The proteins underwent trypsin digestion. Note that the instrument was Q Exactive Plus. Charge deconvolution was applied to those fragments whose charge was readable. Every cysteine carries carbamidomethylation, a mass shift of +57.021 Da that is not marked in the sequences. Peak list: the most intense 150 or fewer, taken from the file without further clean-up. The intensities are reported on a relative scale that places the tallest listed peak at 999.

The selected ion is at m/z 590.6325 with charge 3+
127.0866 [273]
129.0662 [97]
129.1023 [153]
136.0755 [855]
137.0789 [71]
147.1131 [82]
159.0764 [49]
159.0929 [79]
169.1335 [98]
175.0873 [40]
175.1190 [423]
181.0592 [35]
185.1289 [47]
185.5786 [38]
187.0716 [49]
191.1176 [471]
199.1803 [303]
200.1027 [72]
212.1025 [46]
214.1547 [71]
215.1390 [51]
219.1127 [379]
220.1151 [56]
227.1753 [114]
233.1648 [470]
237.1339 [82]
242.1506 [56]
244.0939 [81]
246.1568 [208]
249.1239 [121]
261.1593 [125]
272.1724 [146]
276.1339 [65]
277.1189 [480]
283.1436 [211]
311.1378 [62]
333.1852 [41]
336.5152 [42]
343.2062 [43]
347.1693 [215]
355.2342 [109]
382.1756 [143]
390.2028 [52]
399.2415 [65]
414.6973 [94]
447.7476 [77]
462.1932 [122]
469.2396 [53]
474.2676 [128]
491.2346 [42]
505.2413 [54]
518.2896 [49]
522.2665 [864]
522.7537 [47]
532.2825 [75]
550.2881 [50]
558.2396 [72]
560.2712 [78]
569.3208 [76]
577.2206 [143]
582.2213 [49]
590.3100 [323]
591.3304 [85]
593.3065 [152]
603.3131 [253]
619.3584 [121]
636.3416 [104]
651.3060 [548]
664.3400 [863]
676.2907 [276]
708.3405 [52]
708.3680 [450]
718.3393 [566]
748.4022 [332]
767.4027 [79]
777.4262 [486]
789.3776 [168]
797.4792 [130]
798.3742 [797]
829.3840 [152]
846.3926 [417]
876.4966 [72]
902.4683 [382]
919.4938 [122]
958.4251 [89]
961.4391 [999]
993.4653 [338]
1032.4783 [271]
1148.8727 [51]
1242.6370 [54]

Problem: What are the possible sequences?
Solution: HVAIDGALFQDEVEAR
Probability correct: 99%

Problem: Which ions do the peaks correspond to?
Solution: 175.12: y(1); 246.16: y(2); 474.27: y(4); 603.31: y(5); 718.34: y(6); 846.39: y(7); 993.47: y(8); 237.13: b(2); 593.31: b(6); 664.34: b(7); 777.43: b(8); 829.38: y(7)-NH3; 414.70: y(7)-H2O 2+; 789.38: b(15)-H2O 2+; 242.15: internal-GAL; 244.09: internal-DGA

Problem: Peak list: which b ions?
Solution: b2, b6, b7 and b8.

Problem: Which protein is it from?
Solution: Alkyl hydroperoxide reductase subunit F (ahpF, Q9I6Z2), residues 150 to 165.